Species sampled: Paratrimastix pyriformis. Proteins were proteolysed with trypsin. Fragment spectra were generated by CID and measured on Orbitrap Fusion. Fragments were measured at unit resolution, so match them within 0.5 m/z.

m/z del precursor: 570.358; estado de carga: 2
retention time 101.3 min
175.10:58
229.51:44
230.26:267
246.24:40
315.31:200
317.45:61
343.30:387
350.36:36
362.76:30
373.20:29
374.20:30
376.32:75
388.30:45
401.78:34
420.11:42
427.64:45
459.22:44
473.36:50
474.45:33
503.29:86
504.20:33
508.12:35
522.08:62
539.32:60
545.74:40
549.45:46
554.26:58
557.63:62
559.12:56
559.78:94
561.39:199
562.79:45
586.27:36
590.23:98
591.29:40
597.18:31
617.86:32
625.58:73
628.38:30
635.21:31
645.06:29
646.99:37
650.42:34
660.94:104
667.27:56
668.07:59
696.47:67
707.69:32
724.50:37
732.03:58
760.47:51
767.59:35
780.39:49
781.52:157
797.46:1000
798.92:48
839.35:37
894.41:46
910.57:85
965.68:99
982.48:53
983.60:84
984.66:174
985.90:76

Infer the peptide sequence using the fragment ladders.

For precursor m/z 570.358 and charge 2+: neutral mass 1138.701 Da.

y ladder, read from the C-terminal end, beginning with water plus a proton (19.018):
y1 175.10: +156.08 = R
y2 246.24: +71.14 = A
y ion 473.36: +227.12 = a gap that may be A + R, or L/I + N, or Q + V (this step gives no order)
y ion 797.46: +324.10 = residues left unassigned
The gap from the last y ion to the whole peptide (MH+) is 342.25, which corresponds to L/I with the terminal +229.16

We read the b series from the N-terminus, starting from a proton (1.007):
b1 343.30: +342.29 = L/I with the terminal +229.16
b ion 724.50: +381.20 = residues left unassigned
b ion 781.52: +57.02 = G
b ion 965.68: +184.16 = a gap that may be A + L/I, or P + S (this step gives no order)
Mass difference, last b ion to MH+ minus H2O: 156.02 = R

Between the cleavages of b 724.50 and y 473.36, by the precursor mass: 57.14 = G
Between the cleavages of b 781.52 and y 246.24, by the precursor mass: 112.96 = L/I

Sequence with mass gaps: [+229.1629]-L[324.10]GGLAR. L is written for L/I.

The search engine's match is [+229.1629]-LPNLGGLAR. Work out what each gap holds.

Gap 324.10 -> PNL (324.180)
The whole peptide comes to 1138.703 Da, against 1138.701 measured.

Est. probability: 99%
Peak assignments:
y1 175.10
y2 246.24
a1 315.31
b1 343.30
y5 473.36
precursor-H2O^2 561.39
b4-NH3 650.42
a5 696.47
b5 724.50
b6 781.52
y8 797.46
b8 965.68